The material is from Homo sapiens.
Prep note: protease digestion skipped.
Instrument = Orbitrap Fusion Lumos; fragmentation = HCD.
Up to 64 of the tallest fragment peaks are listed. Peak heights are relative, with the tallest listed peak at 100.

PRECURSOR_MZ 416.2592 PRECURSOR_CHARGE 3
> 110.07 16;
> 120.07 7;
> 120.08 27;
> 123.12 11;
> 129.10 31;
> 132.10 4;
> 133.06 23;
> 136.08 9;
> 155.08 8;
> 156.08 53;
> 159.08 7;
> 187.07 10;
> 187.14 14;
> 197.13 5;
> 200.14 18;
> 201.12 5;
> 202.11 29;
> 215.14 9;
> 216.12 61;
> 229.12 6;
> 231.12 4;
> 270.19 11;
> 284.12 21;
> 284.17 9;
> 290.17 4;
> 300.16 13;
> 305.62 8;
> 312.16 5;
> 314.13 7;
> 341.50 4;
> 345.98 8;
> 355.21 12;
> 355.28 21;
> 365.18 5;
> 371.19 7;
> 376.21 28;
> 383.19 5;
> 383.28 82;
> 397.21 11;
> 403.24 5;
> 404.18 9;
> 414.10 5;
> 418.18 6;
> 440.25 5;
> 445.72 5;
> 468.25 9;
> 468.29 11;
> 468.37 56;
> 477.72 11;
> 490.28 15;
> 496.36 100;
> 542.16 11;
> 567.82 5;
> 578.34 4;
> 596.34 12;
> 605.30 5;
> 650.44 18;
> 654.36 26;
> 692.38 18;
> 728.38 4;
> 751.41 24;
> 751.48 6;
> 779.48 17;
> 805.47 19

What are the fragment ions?
ion	m/z
y1	156.08
y2	284.17
y3	355.21
y4	468.29
y6	654.36
y7	751.41
y7++	376.21
b2	270.19
b3	383.28
b4	496.36
b6	650.44
b7	779.48
y5-H2O++	290.17
a3	355.28
a4	468.37
a7	751.48
internal PG	155.08
internal GE-CO	159.08
internal GE	187.07
internal AK	200.14
internal PGE	284.12
internal GEL	300.16
internal GELA	371.19
internal LPGE	397.21
internal PGELA	468.25
internal PGELAK	596.34
H immonium	110.07

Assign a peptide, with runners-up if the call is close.
RLLLPGELAKH
ID confidence: 0.99
Other possibilities: none found

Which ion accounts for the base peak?
At m/z 496.36: b4, corresponding to the first 4 residues (RLLL), charge 1+.

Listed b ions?
b2, b3, b4, b6 and b7.

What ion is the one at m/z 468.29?
The signal at m/z 468.29 corresponds to y4, namely the last 4 residues (LAKH), charge 1+.